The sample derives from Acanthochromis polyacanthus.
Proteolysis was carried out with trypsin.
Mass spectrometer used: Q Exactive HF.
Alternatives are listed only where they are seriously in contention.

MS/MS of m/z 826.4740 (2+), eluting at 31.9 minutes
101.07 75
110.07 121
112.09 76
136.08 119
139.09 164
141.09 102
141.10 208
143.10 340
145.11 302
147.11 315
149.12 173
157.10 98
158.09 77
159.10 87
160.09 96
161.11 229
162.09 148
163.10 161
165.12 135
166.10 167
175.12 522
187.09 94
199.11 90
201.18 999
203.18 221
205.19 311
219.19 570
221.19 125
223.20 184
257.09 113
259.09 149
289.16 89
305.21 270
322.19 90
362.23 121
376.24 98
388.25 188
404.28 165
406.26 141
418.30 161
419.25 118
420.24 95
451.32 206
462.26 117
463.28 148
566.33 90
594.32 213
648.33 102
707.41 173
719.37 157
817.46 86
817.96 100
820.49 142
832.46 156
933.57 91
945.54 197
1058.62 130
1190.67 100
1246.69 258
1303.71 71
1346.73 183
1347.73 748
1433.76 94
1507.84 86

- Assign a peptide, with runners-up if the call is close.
  (itraq8)-TGMILLAGEVTSR, probability 0.99

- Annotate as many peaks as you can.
  112.09 immonium R-NH3, 158.09 y1-NH3, 175.12 y1, 305.21 cleaved tag, 406.26 b1, 462.26 y4, 463.28 b2, 566.33 a3, 594.32 b3, 648.33 y6, 707.41 b4, 719.37 y7, 817.46 precursor-H2O++, 817.96 precursor-NH3++, 820.49 b5, 832.46 y8, 933.57 b6, 945.54 y9, 1058.62 y10, 1190.67 b9, 1246.69 y12

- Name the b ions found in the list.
  b1, b2, b3, b4, b5, b6 and b9.